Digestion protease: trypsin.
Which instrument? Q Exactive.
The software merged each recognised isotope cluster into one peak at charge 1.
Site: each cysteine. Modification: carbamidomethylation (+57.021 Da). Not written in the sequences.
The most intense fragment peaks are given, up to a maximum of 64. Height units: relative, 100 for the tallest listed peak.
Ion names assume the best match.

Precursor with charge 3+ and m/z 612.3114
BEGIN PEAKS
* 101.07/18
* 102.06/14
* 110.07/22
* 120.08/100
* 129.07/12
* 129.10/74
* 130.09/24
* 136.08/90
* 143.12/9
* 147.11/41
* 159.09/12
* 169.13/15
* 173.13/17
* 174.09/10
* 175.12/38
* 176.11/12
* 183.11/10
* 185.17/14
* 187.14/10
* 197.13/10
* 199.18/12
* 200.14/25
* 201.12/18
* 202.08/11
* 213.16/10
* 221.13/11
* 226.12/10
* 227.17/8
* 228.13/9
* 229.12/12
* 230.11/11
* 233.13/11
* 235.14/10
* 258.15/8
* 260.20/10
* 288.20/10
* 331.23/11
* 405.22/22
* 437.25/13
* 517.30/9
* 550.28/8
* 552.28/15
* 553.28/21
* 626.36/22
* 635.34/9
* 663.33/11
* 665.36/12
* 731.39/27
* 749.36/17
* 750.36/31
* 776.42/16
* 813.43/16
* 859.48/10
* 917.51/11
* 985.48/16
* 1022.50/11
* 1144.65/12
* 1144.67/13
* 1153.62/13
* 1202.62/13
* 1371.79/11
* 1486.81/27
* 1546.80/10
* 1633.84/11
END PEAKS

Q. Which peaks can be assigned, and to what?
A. y1 (147.11), y2 (260.20), y3 (331.23), y5 (517.30), y7 (731.39), y11 (1144.65), y13 (1371.79), y14 (1486.81), y15 (1633.84), b2 (202.08), y1-18 (129.10), y1-17 (130.09), a2 (174.09)

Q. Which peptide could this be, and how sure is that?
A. {"NSM[+15.9949]DNITALKDVADALK": "near certain"}

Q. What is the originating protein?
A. PX domain-containing protein (Tb07.26A24.860, Q57X66), residues 359 to 375.